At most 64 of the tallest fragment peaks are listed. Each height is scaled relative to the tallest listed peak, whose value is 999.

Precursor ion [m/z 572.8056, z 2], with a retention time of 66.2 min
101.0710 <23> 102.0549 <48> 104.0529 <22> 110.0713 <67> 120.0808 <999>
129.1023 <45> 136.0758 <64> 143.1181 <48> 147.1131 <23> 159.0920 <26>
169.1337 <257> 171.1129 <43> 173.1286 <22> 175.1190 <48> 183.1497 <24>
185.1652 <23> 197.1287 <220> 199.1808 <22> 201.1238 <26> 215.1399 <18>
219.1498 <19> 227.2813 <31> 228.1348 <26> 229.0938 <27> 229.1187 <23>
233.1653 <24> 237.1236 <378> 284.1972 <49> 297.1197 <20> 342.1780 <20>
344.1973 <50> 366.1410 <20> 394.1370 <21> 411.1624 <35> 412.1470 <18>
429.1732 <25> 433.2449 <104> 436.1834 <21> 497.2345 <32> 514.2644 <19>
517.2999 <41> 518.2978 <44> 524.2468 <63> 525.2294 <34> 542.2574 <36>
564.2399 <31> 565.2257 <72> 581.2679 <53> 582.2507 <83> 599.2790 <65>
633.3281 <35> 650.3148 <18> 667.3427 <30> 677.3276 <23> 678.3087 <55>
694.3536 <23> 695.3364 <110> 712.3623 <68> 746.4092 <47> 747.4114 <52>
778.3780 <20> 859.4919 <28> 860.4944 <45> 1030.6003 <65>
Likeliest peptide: EANNLGIPVFA
Estimated probability: 99%
PTMs: none
Mass error: +3.7 ppm
Share of listed intensity explained: 70%
Bonds covered: 5 of 10
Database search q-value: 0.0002
Termini: one end was not made by the enzyme
Order taken from the database: E1-N4, P8-V9, F10-A11
Assignments: 237.1236 [y2], 433.2449 [y4], 429.1732 [b4], 542.2574 [b5], 599.2790 [b6], 712.3623 [b7], 297.1197 [b3-H2O], 411.1624 [b4-H2O], 412.1470 [b4-NH3], 524.2468 [b5-H2O], 525.2294 [b5-NH3], 581.2679 [b6-H2O], 582.2507 [b6-NH3], 694.3536 [b7-H2O], 695.3364 [b7-NH3], 102.0549 [a1], 514.2644 [a5], 143.1181 [internal LG-CO], 169.1337 [internal PV-CO], 171.1129 [internal LG], 197.1287 [internal PV], 228.1348 [internal NL], 229.0938 [internal NN], 284.1972 [internal LGI], 342.1780 [internal NNL], 344.1973 [internal PVF], 120.0808 [imm F]

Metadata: Proteins were digested with trypsin. Spectra were acquired by HCD fragmentation.